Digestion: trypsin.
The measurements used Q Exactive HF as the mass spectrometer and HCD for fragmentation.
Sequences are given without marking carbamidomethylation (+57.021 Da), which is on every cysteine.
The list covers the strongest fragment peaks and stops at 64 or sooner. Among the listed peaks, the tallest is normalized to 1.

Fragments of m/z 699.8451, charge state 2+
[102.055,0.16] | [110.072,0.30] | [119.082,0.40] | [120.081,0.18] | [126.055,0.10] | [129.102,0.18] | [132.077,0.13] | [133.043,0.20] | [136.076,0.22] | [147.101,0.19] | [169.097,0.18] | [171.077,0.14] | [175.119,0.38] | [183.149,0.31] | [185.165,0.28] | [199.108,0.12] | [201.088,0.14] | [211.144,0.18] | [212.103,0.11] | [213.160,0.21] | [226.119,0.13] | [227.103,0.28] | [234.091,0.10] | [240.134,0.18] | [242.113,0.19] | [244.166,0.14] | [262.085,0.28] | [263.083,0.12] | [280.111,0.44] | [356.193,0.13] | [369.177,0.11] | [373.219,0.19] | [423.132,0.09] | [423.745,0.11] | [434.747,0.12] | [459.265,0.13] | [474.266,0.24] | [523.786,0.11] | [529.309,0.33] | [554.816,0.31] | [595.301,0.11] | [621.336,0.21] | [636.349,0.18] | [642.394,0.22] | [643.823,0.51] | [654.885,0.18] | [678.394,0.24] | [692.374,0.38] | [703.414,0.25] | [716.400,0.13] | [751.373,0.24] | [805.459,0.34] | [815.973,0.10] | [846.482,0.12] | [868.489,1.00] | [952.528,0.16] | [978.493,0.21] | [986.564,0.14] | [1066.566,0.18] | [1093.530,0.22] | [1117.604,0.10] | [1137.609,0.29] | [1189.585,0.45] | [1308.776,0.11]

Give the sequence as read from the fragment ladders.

The 2+ precursor at m/z 699.8451 corresponds to a neutral mass of 1397.676 Da.

The y series is read from the C-terminus and starts from water plus a proton (19.018):
y1 175.119: +156.101 = R
y3 373.219: +198.100 = tentatively P + T, order unknown
y4 474.266: +101.047 = T
y5 621.336: +147.070 = F
y6 692.374: +71.038 = A
y7 805.459: +113.085 = L/I
y8 952.528: +147.069 = F
y9 1066.566: +114.038 = N
y10 1137.609: +71.043 = A
Going from the last y ion to the whole peptide (MH+): 261.07 = tentatively C(+57.02) + T, or M(+15.99) + N, order unknown

What the steps support is {261.07}ANFLAFT{198.100}R; they leave the rest open. Each L may be isoleucine.

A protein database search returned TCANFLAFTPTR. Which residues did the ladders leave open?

The gap of 261.07 is TC(+57.02), calculated 261.078.
The gap of 198.100 is PT, calculated 198.100.
Its calculated mass is 1397.676 Da, and the precursor gives 1397.676.

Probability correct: 99%
What each peak is: 120.081 [immonium F]; 133.043 [immonium C(cam)]; 175.119 [y1+]; 234.091 [a2+]; 262.085 [b2+]; 356.193 [y3-NH3+]; 373.219 [y3+]; 474.266 [y4+]; 621.336 [y5+]; 692.374 [y6+]; 805.459 [y7+]; 952.528 [y8+]; 1066.566 [y9+]; 1137.609 [y10+]